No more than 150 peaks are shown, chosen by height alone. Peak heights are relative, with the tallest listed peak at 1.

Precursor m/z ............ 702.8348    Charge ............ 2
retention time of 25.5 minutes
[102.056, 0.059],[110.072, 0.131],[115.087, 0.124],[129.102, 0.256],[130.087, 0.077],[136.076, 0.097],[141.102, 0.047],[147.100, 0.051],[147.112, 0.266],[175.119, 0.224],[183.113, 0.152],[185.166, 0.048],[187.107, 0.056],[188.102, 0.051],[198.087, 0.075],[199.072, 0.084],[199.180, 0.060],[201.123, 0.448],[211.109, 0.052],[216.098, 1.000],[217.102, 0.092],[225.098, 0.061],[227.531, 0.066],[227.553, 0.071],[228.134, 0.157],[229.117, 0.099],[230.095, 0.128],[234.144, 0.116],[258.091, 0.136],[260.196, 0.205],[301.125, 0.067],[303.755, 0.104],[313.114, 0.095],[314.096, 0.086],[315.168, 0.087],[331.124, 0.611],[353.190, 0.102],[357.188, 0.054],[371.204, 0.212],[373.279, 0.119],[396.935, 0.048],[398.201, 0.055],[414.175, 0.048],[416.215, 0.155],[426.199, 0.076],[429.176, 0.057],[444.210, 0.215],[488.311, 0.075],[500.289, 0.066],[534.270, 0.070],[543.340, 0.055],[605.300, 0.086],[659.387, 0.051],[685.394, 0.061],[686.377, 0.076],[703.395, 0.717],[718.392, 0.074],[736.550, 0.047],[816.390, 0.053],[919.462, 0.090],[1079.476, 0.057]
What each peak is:
147.112: y1
234.144: y2
371.204: y3
534.270: y4
605.300: y5
718.392: y6
919.462: y8
1079.476: y9
229.117: b2
129.102: y1-H2O
130.087: y1-NH3
353.190: y3-H2O
211.109: b2-H2O
102.056: a1
201.123: a2
315.168: int(SNI)
110.072: imm H
136.076: imm Y
First choice: EVPC[+57.0215]SNIAYHSK, firm
PTMs: carbamidomethylation on C4
Chemical formula: C60H93N17O20S
Theoretical neutral mass: 1403.6503 Da
Precursor error: +3.3 ppm
Explained intensity: 29%
Measured neutral mass: 1403.655 Da
Order not shown by the fragments: E1-V2, S5-N6

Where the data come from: Organism(s): Drosophila melanogaster. Experimental condition: extract: affinity pull-down. The proteins underwent trypsin digestion. Instrument used: Q Exactive. Fragmentation used: HCD.